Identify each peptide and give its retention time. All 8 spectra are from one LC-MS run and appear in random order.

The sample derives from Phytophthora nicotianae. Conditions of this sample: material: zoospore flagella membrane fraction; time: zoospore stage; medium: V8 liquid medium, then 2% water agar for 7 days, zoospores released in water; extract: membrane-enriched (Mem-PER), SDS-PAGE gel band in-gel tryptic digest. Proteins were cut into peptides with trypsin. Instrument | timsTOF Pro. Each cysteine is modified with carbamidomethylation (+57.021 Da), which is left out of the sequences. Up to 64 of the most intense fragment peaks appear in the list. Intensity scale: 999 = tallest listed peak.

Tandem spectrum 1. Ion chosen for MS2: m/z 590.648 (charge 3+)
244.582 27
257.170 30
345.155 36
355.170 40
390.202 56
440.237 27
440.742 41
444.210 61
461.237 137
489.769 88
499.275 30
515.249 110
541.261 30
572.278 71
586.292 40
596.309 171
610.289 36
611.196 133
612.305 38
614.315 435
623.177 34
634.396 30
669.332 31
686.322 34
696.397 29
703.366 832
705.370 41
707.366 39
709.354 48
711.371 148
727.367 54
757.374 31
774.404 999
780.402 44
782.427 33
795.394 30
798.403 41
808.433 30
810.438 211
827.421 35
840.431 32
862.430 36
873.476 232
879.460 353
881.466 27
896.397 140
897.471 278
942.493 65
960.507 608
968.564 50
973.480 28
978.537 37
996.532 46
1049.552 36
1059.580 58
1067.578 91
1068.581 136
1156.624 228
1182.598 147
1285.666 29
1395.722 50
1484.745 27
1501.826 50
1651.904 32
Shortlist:
1. VAVSQQ[Deamidated]PVSVAIEADQK (fairly high, 90%)
2. VAVSQ[Deamidated]QPVSVAIEADQK (very low, 10%)
Too few site-determining ions to place the modification firmly.
Marked peaks (first sequence): 390.202 (y3), 461.237 (y4), 703.366 (y6), 774.404 (y7), 873.476 (y8), 960.507 (y9), 1059.580 (y10), 1156.624 (y11), 1285.666 (y12), 707.366 (y13++), 614.315 (b6), 711.371 (b7), 810.438 (b8), 897.471 (b9), 996.532 (b10), 1067.578 (b11), 444.210 (y4-NH3), 572.278 (y5-H2O), 757.374 (y7-NH3), 942.493 (y9-H2O), 1395.722 (y13-H2O), 827.421 (y16-NH3++), 596.309 (b6-H2O), 879.460 (b9-H2O), 978.537 (b10-H2O)
tR = 25.6 min

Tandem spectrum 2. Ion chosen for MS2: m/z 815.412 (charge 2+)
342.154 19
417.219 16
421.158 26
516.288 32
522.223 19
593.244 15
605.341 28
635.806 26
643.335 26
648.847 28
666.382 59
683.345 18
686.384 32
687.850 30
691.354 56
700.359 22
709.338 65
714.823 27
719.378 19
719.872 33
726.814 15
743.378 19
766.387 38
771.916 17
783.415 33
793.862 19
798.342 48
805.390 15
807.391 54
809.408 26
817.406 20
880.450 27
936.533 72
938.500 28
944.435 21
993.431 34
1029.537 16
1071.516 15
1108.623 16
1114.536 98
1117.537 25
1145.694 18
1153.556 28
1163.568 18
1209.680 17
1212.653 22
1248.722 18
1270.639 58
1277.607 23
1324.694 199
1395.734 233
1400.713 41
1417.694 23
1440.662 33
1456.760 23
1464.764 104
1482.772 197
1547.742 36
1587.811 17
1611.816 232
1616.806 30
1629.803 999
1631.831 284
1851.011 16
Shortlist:
1. VLM[Oxidation]GVGIHLTATDASE (high, 99%)
Marked peaks: 421.158 (y4), 593.244 (y6), 944.435 (y9), 1114.536 (y11), 1270.639 (y13), 709.338 (y14++), 417.219 (b4), 516.288 (b5), 686.384 (b7), 936.533 (b9), 1108.623 (b11), 1209.680 (b12), 605.341 (b12++), 1324.694 (b13), 1395.734 (b14), 1482.772 (b15), 1464.764 (b15-H2O), 783.415 (precursor-CH4SO++)
tR = 28.6 min

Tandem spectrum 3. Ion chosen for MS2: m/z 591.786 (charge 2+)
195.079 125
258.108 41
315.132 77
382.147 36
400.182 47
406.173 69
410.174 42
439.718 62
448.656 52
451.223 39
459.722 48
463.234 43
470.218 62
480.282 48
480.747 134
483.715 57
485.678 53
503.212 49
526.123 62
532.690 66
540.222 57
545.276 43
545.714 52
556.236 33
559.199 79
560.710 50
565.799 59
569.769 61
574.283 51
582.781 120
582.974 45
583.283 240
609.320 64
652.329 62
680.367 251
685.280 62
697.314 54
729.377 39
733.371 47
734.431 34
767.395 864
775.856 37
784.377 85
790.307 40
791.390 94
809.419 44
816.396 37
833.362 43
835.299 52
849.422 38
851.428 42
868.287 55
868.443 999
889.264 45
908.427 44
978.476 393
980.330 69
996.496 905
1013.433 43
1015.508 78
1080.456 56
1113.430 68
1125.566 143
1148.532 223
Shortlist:
1. GEQTSAQ[Deamidated]GIYK (high, 99%)
Marked peaks: 480.282 (y4), 609.320 (y5), 680.367 (y6), 767.395 (y7), 868.443 (y8), 996.496 (y9), 315.132 (b3), 503.212 (b5), 851.428 (y8-NH3), 978.476 (y9-H2O), 556.236 (b6-H2O), 685.280 (b7-H2O), 582.781 (precursor-H2O++), 583.283 (precursor-NH3++), 258.108 (EQ internal)
tR = 9.6 min

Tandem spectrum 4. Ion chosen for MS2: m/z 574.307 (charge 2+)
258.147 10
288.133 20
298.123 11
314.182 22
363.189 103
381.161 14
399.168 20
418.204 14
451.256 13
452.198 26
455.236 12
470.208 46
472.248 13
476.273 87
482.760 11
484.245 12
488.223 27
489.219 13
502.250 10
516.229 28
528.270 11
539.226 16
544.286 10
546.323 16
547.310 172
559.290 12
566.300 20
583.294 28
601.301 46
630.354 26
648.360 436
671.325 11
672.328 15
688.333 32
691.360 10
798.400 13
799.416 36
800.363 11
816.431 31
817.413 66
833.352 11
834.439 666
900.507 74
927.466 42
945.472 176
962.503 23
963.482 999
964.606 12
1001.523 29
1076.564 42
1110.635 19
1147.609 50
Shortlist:
1. AIEWTAISQ[Deamidated]K (high, 98%)
Marked peaks: 363.189 (y3), 476.273 (y4), 547.310 (y5), 648.360 (y6), 834.439 (y7), 963.482 (y8), 1076.564 (y9), 601.301 (b5), 258.147 (y2-H2O), 630.354 (y6-H2O), 816.431 (y7-H2O), 817.413 (y7-NH3), 945.472 (y8-H2O), 583.294 (b5-H2O), 1147.609 (precursor), 288.133 (WT internal)
tR = 25.4 min

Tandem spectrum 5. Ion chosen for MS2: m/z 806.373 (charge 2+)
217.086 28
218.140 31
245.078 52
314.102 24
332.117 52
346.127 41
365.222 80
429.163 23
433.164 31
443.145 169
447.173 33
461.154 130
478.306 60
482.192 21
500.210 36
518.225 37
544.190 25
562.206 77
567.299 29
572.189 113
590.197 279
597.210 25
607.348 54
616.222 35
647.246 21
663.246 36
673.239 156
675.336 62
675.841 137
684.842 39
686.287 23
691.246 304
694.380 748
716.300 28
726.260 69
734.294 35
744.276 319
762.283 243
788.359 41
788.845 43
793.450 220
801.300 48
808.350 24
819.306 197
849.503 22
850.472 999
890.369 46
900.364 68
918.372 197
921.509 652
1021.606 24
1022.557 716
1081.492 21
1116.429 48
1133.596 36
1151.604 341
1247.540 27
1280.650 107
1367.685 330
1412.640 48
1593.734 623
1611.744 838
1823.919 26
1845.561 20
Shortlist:
1. DESEETAGVSQ[Deamidated]LFAK (high, 99%)
Marked peaks: 365.222 (y3), 478.306 (y4), 607.348 (y5), 694.380 (y6), 793.450 (y7), 850.472 (y8), 921.509 (y9), 1022.557 (y10), 1151.604 (y11), 1280.650 (y12), 1367.685 (y13), 245.078 (b2), 461.154 (b4), 590.197 (b5), 691.246 (b6), 762.283 (b7), 819.306 (b8), 918.372 (b9), 1247.540 (b12), 1133.596 (y11-H2O), 567.299 (y11-H2O++), 675.336 (y13-H2O++), 314.102 (b3-H2O), 443.145 (b4-H2O), 572.189 (b5-H2O), 673.239 (b6-H2O), 744.276 (b7-H2O), 801.300 (b8-H2O), 900.364 (b9-H2O), 1116.429 (b11-H2O), 217.086 (a2), 562.206 (a5), 663.246 (a6), 1611.744 (precursor), 346.127 (ESE internal), 447.173 (SEET internal)
tR = 31.3 min

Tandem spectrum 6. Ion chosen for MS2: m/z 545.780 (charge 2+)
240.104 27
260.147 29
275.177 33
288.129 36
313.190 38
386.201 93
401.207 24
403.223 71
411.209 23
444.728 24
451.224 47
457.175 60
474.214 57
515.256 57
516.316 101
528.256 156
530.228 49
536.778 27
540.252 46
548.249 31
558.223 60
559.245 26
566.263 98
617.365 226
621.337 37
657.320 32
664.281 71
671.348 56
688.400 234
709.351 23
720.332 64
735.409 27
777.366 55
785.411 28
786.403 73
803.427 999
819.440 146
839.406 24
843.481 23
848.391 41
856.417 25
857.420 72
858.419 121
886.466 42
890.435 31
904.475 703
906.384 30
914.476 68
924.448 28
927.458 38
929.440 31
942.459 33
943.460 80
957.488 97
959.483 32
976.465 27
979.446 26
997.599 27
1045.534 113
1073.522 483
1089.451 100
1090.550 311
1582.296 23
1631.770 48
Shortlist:
1. WTDATLQQK (high, 99%)
Marked peaks: 516.316 (y4), 617.365 (y5), 688.400 (y6), 803.427 (y7), 904.475 (y8), 386.201 (y3-NH3), 785.411 (y7-H2O), 786.403 (y7-NH3), 886.466 (y8-H2O), 536.778 (precursor-H2O++), 1090.550 (precursor), 401.207 (DATL internal)
tR = 12.7 min

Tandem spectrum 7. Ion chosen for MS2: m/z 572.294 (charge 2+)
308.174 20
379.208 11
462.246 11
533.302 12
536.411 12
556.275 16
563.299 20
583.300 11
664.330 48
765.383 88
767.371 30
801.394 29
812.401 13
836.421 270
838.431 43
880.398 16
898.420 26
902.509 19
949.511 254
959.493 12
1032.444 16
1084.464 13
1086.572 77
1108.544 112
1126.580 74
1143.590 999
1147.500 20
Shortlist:
1. GHIATMAESVK (high, 99%)
Marked peaks: 533.302 (y5), 664.330 (y6), 765.383 (y7), 836.421 (y8), 949.511 (y9), 1086.572 (y10), 308.174 (b3), 379.208 (b4), 898.420 (b9), 462.246 (b5-H2O), 880.398 (b9-H2O), 563.299 (precursor-H2O++), 1143.590 (precursor)
tR = 8.4 min

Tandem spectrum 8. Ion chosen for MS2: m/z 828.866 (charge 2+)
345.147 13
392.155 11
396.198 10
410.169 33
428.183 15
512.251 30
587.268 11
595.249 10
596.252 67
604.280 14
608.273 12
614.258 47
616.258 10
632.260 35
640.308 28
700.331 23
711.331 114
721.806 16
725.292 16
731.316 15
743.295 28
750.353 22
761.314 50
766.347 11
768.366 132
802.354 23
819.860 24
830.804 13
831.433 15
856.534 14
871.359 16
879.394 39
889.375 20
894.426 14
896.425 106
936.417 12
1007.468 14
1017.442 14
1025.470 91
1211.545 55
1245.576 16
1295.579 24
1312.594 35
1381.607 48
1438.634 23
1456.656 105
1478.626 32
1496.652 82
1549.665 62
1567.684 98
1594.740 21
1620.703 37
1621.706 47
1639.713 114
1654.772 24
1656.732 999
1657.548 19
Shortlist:
1. EAGSTWEQGAQHVDAA (high, 99%)
Marked peaks: 512.251 (y5), 640.308 (y6), 768.366 (y8), 896.425 (y9), 1025.470 (y10), 1211.545 (y11), 1312.594 (y12), 1456.656 (y14), 345.147 (b4), 632.260 (b6), 761.314 (b7), 889.375 (b8), 1017.442 (b10), 1381.607 (b13), 1496.652 (b14), 1567.684 (b15), 750.353 (y8-H2O), 879.394 (y9-NH3), 1007.468 (y10-H2O), 1295.579 (y12-NH3), 1438.634 (y14-H2O), 428.183 (b5-H2O), 614.258 (b6-H2O), 743.295 (b7-H2O), 871.359 (b8-H2O), 1478.626 (b14-H2O), 1549.665 (b15-H2O), 604.280 (a6), 819.860 (precursor-H2O++), 1656.732 (precursor)
tR = 16.9 min